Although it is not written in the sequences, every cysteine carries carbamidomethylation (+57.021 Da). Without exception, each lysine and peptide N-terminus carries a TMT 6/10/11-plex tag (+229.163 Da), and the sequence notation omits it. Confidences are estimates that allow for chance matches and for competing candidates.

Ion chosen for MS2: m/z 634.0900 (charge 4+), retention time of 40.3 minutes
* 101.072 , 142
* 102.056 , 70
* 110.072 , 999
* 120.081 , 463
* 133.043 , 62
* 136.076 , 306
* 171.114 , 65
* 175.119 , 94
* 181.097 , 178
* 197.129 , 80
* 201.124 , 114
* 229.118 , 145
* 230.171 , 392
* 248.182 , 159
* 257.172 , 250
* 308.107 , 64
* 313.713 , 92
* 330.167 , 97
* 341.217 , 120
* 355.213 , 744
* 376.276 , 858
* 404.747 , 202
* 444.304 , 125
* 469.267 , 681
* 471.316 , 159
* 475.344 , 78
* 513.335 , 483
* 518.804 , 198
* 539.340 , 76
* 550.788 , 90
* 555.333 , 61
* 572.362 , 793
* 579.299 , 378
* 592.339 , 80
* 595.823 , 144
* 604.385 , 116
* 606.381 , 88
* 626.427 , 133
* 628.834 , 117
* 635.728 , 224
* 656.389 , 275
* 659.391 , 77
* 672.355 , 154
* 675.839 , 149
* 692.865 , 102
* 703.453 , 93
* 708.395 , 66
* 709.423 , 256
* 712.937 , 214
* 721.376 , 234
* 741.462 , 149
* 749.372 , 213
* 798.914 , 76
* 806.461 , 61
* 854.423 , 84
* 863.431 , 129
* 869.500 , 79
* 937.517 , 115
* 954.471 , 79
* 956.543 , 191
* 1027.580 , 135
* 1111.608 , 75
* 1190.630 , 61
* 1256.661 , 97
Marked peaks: {"y1": 376.276, "y2": 513.335, "y2²⁺": 257.172, "y3": 626.427, "y3²⁺": 313.713, "y5": 869.500, "y6": 956.543, "y7": 1027.580, "y8": 1190.630, "y8²⁺": 595.823, "y9²⁺": 675.839, "y10²⁺": 749.372, "y11²⁺": 798.914, "y12²⁺": 863.431, "b2": 444.304, "b3": 572.362, "b4": 709.423, "b4²⁺": 355.213, "b5²⁺": 404.747, "b6": 937.517, "b6²⁺": 469.267, "b7²⁺": 518.804, "b8²⁺": 592.339, "b9²⁺": 672.355, "b14²⁺": 954.471, "y12-H2O²⁺": 854.423, "b3-NH3": 555.333, "int. VE-CO": 201.124, "int. VE": 229.118, "int. FC": 308.107, "Imm-Q": 101.072, "Imm-E": 102.056, "Imm-H": 110.072, "Imm-F": 120.081, "Imm-C(cam)": 133.043, "Imm-Y": 136.076, "cleaved tag": 230.171}
Interpretation: TIQHVEVFCYASQDLHK
Est. probability: 0.99
Molecular formula: C108[13C]8H179N27[15N]2O32S
Precursor error: +4.3 ppm
Bond coverage: 14 of 16
Observed mass: 2532.331 Da
Order taken from the database: T1-I2, Q13-D14

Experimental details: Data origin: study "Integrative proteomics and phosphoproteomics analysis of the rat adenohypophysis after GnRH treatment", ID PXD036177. The sample was obtained from Rattus norvegicus. For digestion, trypsin was used. Fragmentation: HCD; instrument: Q Exactive HF.